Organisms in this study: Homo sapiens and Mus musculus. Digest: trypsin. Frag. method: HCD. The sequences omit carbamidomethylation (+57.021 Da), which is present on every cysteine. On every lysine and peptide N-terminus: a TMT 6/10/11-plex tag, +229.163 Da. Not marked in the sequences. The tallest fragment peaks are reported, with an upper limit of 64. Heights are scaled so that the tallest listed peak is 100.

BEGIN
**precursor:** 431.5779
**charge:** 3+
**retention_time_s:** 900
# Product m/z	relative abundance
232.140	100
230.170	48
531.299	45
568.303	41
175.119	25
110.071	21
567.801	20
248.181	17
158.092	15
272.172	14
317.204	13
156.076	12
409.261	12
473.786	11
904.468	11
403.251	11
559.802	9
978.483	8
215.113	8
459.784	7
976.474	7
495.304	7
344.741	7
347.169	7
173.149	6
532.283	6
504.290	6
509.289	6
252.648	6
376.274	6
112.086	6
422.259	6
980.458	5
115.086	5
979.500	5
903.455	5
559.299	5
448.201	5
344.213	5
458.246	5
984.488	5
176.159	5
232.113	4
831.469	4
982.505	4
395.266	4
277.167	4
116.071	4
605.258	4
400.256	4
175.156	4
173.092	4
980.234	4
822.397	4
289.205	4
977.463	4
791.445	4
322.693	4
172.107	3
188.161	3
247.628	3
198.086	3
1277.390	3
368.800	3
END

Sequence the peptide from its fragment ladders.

Precursor (3+) at m/z 431.5779: neutral mass 1291.712 Da.

y series, read from the C-terminus, starting from water plus a proton (19.018):
y1 175.119: +156.101 = R
y2 232.140: +57.021 = G
y3 347.169: +115.029 = D
y5 605.258: +258.089 = maybe E + E
Gap between the last y ion and the whole peptide (MH+): 687.46 = a gap that could be K(+229.16) + T, after taking off the terminal +229.16

From these steps alone: [687.46][258.089]DGR.

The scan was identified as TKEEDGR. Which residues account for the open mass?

687.46: (tmt)-TK(tmt), 687.469 by calculation
258.089: EE, 258.085 by calculation
The peptide's calculated mass is 1291.714 Da.

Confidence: 0.90
Fragment assignments: immonium R-NH3 (112.086), y(1)-NH3 (158.092), y(1) (175.119), y(2)-NH3 (215.113), tag ion (230.170), y(2) (232.140), b(2)²⁺ (344.741), y(3) (347.169), b(3)-H2O²⁺ (400.256), b(3)²⁺ (409.261), b(4)²⁺ (473.786), b(5)²⁺ (531.299), b(6)²⁺ (559.802), y(5) (605.258)